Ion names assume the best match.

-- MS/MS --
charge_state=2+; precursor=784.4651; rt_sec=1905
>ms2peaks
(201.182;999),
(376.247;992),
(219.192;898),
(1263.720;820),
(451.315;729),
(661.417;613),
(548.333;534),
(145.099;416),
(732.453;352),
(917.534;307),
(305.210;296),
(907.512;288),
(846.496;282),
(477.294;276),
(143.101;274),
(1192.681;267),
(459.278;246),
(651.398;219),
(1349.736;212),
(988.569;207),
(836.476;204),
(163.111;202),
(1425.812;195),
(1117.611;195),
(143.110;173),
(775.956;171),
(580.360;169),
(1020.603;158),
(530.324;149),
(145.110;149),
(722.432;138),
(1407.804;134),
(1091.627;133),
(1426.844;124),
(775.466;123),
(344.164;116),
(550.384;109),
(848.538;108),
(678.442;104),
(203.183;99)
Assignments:
451.315 → y1
580.360 → y2
651.398 → y3
722.432 → y4
836.476 → y5
907.512 → y6
1020.603 → y7
1091.627 → y8
1192.681 → y9
376.247 → b1
477.294 → b2
548.333 → b3
661.417 → b4
732.453 → b5
846.496 → b6
917.534 → b7
988.569 → b8
1117.611 → b9
530.324 → b3-H2O
775.466 → p-H2O 2+
775.956 → p-NH3 2+
305.210 → intact tag
Candidates, best first:
1) [iTRAQ8plex]-ATALANAAEK[iTRAQ8plex] (confidence 99%)
Theoretical neutral mass: 1566.9191 Da
Precursor error: -2.2 ppm
Bond coverage: 9 of 9
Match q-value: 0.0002
Organism: Penaeus vannamei
Observed mass: 1566.916 Da
Stretches of unproven order: none

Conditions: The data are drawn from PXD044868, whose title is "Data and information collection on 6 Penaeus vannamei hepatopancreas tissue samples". Taxonomy: Penaeus vannamei. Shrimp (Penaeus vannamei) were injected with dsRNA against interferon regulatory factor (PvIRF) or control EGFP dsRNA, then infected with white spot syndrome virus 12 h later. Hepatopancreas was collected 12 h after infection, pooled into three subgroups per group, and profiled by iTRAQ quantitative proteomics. Sample conditions: material: hepatopancreas; treatment: white spot syndrome virus infection; time: 12 h post infection. Peptides were generated by digestion with trypsin. The instrument in this experiment was Q Exactive HF.